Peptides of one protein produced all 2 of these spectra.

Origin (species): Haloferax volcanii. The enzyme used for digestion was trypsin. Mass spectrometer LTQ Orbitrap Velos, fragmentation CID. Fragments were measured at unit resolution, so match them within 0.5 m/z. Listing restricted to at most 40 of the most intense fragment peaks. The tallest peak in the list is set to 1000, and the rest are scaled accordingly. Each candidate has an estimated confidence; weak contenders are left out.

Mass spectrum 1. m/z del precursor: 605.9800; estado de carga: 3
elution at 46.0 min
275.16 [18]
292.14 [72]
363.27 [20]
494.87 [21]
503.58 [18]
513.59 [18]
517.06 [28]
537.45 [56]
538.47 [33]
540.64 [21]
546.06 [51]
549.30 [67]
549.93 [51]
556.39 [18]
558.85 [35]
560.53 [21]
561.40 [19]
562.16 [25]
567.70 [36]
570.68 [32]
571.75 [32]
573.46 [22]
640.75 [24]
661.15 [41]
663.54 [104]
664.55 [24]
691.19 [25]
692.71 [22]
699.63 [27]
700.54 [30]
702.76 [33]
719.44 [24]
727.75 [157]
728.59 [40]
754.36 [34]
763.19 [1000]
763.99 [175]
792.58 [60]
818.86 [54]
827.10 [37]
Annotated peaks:
mz,ion
537.45,y4
700.54,y5
663.54,y10^2
727.75,y11^2
763.19,y12^2
827.10,y13^2
292.14,b2
363.27,b3
719.44,b6
494.87,b8^2
Plausible peptides:
- YQAQLDRIQYPQHR 99%

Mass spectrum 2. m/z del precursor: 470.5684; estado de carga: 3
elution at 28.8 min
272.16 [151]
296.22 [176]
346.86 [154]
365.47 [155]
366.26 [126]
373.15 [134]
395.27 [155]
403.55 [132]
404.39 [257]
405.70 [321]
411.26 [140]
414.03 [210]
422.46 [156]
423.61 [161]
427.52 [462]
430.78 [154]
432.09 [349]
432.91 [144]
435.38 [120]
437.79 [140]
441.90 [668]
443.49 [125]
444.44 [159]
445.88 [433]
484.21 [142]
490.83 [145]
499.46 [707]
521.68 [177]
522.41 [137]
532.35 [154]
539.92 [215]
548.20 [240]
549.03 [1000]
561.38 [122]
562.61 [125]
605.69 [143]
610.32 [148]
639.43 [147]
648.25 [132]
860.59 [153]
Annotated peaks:
mz,ion
532.35,y4
373.15,y7^2
441.90,y8^2
499.46,y9^2
549.03,y10^2
605.69,y11^2
427.52,y12^3
404.39,b8^2
296.22,b3-H2O
430.78,b9-H2O^2
395.27,y3 or b4-H2O
Plausible peptides:
- EALVDHAAAHGYR 99%

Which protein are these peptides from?
Glutamate--cysteine ligase (gshA, D4GZN2).

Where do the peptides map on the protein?
EALVDHAAAHGYR (82-94), YQAQLDRIQYPQHR (117-130).

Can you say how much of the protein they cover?
27 out of 358 residues (8%).